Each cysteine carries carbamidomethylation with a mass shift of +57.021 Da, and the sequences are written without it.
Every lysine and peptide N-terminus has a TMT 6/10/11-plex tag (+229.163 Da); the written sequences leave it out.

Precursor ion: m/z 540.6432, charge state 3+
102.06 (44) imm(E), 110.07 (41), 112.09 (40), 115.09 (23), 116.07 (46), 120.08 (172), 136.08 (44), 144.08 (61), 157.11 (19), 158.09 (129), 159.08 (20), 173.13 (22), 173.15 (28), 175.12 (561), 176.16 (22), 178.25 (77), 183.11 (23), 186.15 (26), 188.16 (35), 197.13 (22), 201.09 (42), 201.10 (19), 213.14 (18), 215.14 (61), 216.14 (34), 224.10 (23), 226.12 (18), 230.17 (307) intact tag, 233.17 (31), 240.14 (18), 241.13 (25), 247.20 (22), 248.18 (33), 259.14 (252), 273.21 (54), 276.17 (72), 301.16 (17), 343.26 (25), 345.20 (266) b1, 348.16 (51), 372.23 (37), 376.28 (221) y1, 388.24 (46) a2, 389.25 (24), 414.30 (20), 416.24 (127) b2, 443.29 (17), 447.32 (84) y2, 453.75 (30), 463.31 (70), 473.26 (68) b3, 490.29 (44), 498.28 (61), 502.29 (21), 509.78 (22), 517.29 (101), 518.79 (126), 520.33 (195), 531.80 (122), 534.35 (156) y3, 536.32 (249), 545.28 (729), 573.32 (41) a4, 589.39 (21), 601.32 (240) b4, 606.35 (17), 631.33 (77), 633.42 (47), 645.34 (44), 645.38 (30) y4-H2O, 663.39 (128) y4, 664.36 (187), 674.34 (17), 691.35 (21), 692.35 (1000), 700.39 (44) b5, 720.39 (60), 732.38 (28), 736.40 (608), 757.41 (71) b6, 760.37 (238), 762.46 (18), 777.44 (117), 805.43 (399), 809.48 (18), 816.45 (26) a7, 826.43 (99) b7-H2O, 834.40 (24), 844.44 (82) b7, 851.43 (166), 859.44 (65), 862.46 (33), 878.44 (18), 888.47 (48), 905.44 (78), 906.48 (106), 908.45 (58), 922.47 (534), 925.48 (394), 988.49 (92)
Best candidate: DAGQVGSIESAK (99%)
Molecular formula: C63[13C]8H120N16[15N]2O24
Theoretical neutral mass: 1618.8932 Da
Precursor mass error: +9.0 ppm
Share of listed intensity explained: 19%
Bonds covered: 11 of 11
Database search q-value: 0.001
Source protein: ABC3 transporter permease protein domain-containing protein (Dhaf_4677, B8FXS3)
Neutral mass: 1618.908 Da
Stretches of unproven order: none

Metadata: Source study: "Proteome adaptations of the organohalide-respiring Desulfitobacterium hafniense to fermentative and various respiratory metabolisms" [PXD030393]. Sample from Desulfitobacterium hafniense DCB-2. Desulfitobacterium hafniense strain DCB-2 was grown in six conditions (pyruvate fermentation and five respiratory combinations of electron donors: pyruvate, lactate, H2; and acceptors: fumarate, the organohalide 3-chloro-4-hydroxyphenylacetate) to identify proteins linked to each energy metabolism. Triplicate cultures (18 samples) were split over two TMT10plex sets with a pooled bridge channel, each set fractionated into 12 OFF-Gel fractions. Cell pellets sonicated, SDS-solubilised, FASP digestion with Lys-C/trypsin, TMT10plex labelling, pooled, OFF-Gel fractionation into 12 fractions; nano RP C18 LC on Orbitrap Fusion Lumos, top-speed DDA with HCD. The sample: strain: DCB-2; material: cells; extract: OFF-Gel peptide fraction; fraction: 01. Digestion enzyme: trypsin. Precursors were fragmented using HCD; instrument: Orbitrap Fusion Lumos.